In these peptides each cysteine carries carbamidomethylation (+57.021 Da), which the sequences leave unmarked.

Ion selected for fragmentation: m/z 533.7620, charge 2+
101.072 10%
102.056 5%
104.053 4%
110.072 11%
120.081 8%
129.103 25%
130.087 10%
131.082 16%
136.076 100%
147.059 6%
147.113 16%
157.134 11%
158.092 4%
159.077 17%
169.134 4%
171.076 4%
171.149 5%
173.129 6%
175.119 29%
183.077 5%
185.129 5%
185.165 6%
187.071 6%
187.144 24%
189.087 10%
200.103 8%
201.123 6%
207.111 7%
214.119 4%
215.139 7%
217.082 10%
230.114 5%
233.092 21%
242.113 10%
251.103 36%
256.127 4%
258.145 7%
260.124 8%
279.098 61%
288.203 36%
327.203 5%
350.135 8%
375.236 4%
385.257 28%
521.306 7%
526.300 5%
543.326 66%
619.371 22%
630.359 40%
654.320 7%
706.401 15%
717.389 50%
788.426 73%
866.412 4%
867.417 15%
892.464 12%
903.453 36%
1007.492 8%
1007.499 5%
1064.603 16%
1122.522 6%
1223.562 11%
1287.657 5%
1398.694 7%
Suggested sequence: YDASSPASLR
Chance of being right: 99%
Close rivals: none
PTMs: none | Formula: C45H71N13O17 | Theoretical neutral mass: 1065.5091 Da | Precursor mass error: +0.3 ppm | Explained intensity: 58% | Bonds covered: 8 of 9 | Protein: Kinesin-like protein (Tb10.61.1750, Q388B7)
Fragment matches: 131.082 is AS-CO internal; 136.076 is Imm-Y; 158.092 is y1-NH3; 159.077 is AS internal; 173.129 is SL-CO internal; 175.119 is y1; 187.071 is DA internal; 201.123 is SL internal; 251.103 is a2; 256.127 is SPA internal; 279.098 is b2; 288.203 is y2; 350.135 is b3; 375.236 is y3; 526.300 is y5-NH3; 543.326 is y5; 630.359 is y6; 717.389 is y7; 788.426 is y8; 903.453 is y9

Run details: organism=Trypanosoma brucei. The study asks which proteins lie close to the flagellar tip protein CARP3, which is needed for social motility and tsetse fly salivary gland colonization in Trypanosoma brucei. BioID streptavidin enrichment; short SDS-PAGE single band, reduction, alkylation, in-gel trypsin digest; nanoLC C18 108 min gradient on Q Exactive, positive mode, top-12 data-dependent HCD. Sample details: material: cells; time: bloodstream form. Cleaved with trypsin. Mass spectrometer: Q Exactive. The software merged each recognised isotope cluster into one peak at charge 1.